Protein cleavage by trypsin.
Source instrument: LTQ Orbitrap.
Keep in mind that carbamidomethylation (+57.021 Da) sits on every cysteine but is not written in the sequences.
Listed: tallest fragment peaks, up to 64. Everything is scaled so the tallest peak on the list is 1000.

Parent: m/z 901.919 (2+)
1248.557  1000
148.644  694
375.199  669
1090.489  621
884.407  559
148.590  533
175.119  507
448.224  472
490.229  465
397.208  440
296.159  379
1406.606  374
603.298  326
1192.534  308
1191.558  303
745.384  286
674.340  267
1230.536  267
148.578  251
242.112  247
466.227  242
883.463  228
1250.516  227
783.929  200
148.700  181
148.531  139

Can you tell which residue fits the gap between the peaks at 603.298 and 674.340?
The spacing of 71.042 matches alanine (A), whose residue mass is 71.037.

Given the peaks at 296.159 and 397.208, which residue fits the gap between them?
Measured gap 101.049 versus residue mass 101.048: a match to threonine (T).

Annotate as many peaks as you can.
  1248.557 y12
  375.199 y3
  1090.489 y10
  175.119 y1
  490.229 y4
  397.208 b4
  296.159 b3
  1406.606 y14
  603.298 y5
  1191.558 y11
  745.384 y7
  674.340 y6
  1230.536 y12-H2O
  466.227 b5-H2O

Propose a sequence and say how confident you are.
[Gln->pyro-Glu]-QAITSAGTGCQAALDAER, 99%

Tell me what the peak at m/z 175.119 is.
The peak at m/z 175.119 is assigned to y1, which represents the last residue (R), charge 1+.

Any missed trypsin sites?
None were missed.

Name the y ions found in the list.
y1, y3, y4, y5, y6, y7, y10, y11, y12 and y14.